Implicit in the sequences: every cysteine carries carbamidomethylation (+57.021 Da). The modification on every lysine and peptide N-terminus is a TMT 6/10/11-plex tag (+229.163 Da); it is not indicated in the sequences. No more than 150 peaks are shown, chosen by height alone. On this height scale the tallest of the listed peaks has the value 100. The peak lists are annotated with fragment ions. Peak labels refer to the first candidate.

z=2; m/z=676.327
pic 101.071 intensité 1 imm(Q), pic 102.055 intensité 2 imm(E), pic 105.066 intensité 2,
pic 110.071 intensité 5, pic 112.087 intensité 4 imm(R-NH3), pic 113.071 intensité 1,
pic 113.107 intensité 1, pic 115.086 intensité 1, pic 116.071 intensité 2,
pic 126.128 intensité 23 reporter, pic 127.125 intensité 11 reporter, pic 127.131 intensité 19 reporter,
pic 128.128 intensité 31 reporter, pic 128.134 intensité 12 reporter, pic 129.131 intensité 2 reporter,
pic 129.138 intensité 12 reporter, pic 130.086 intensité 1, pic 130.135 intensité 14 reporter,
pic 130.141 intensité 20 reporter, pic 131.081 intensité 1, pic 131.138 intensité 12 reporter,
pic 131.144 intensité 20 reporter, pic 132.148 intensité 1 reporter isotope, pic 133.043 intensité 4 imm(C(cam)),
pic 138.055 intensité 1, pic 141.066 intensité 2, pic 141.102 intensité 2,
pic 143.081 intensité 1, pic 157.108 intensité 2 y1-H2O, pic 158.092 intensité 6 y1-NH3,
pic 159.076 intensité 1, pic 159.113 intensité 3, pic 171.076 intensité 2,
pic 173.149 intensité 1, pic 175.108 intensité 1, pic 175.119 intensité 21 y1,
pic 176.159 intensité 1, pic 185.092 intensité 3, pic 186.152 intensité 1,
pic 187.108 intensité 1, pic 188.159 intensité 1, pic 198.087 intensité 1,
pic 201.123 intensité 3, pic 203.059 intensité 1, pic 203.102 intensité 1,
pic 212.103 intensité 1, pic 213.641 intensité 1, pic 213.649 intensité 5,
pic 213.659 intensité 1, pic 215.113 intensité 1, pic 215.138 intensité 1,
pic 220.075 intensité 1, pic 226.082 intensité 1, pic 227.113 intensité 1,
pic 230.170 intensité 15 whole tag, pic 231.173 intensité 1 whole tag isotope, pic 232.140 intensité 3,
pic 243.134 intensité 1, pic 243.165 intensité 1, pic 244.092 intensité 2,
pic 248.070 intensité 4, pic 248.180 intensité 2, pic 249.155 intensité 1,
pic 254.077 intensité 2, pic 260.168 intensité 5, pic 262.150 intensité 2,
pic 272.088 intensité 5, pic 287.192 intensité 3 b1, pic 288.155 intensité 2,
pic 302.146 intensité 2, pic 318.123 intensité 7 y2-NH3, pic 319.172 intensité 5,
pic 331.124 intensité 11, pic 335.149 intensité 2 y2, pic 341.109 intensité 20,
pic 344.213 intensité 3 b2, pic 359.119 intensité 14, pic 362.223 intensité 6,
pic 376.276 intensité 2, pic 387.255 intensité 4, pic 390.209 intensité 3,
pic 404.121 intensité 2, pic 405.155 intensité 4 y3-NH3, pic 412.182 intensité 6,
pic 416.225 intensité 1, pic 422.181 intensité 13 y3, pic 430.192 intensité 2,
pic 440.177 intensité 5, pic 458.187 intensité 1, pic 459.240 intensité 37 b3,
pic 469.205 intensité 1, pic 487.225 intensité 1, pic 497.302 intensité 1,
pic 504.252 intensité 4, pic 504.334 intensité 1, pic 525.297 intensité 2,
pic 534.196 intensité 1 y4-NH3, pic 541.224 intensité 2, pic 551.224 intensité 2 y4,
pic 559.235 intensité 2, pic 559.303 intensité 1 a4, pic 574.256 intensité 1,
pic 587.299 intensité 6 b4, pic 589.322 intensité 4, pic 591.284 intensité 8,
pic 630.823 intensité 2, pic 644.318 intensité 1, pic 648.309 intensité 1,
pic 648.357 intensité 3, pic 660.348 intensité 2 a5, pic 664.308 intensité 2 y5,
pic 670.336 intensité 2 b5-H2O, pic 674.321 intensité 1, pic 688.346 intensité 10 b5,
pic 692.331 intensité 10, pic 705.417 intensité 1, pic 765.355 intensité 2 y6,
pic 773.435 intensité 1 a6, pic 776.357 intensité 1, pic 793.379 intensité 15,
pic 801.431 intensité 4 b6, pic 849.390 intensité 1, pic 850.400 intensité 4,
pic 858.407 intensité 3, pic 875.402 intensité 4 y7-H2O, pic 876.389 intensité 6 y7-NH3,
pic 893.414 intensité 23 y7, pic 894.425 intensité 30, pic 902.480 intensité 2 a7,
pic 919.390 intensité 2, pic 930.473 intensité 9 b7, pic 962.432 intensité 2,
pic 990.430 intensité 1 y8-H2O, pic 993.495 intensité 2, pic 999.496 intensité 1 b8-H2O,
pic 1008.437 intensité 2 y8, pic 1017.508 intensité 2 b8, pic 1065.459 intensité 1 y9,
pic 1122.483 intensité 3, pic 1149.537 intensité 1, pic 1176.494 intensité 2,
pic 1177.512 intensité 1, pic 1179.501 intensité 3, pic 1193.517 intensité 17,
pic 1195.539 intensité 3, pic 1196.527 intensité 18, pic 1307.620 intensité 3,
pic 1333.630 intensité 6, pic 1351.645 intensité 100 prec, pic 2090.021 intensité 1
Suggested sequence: GGN(+0.98)QTLESCR (prob. 99%)
PTMs: deamidation on N3
Bond coverage: 9 of 9
Protein match: Desmocollin-3 (DSC3, Q14574)
Precursor neutral mass: 1350.639 Da
Stretches of unproven order: none

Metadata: Species: Homo sapiens. Recorded for this sample: material: esophageal biopsy; multiplexed: Barrett's esophagus, paired adjacent normal and non-Barrett's control biopsies. enzyme=trypsin. For these measurements the instrument was Q Exactive HF-X. Multiply charged fragments may be listed at their singly charged m/z, since the data were charge-deconvoluted.